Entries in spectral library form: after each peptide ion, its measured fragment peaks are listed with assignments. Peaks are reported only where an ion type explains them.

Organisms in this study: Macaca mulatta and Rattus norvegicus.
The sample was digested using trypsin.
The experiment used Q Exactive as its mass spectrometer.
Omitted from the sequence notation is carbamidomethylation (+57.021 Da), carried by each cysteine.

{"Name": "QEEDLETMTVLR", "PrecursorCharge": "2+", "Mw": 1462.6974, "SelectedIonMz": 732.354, "ions": [[101.07, 16, "a1"], [102.06, 26, "immonium E"], [104.05, 23, "immonium M"], [175.12, 57, "y1"], [230.11, 19, "a2"], [240.10, 23, "b2-H2O"], [241.08, 41, "b2-NH3"], [258.11, 16, "b2"], [288.20, 21, "y2"], [358.16, 17, "internal EDL"], [387.27, 12, "y3"], [484.16, 28, "b4-H2O"], [485.15, 45, "b4-NH3"], [488.32, 29, "y4"], [619.36, 34, "y5"], [720.41, 85, "y6"], [723.35, 55, "prec-H2O 2+"], [831.44, 18, "y7-H2O"], [849.45, 100, "y7"], [962.53, 48, "y8"], [1077.56, 33, "y9"], [1206.60, 58, "y10"]]}
Estimated confidence: very strong, 99%